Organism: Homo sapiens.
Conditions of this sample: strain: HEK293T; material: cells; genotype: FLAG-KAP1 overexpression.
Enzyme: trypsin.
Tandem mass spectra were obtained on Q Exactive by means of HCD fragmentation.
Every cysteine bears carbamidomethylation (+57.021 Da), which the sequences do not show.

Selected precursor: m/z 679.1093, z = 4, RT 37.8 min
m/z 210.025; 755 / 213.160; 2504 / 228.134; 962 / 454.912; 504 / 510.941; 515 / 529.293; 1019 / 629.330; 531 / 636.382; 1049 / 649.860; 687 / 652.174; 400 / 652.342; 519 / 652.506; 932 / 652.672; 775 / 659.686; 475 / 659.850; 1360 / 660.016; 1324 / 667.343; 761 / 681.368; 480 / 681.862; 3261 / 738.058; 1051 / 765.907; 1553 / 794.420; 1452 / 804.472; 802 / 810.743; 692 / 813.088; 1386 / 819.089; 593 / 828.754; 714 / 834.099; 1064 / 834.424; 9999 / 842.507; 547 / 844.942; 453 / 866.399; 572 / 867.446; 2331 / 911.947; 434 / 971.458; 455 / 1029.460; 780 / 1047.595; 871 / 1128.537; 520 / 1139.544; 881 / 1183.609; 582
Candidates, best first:
  IVAERPGTNSTGPAPM[+15.9949]APPRAPGPLS[+27.9949]K: 35%
Fragment matches:
* 529.293 = y5
* 1047.595 = y10
* 681.862 = y13(2+) +PM[+15.9949]A
* 454.912 = y13(3+)
* 765.907 = y15(2+) +PA
* 510.941 = y15(3+)
* 794.420 = y16(2+) +G
* 844.942 = y17(2+) +T
* 810.743 = y24(3+)
* 834.424 = y25(3+) +A
* 867.446 = y26(3+) +V
* 213.160 = b2 +IV
* 1183.609 = b12
* 649.860 = y13-64(2+)
* 667.343 = b14-18(2+)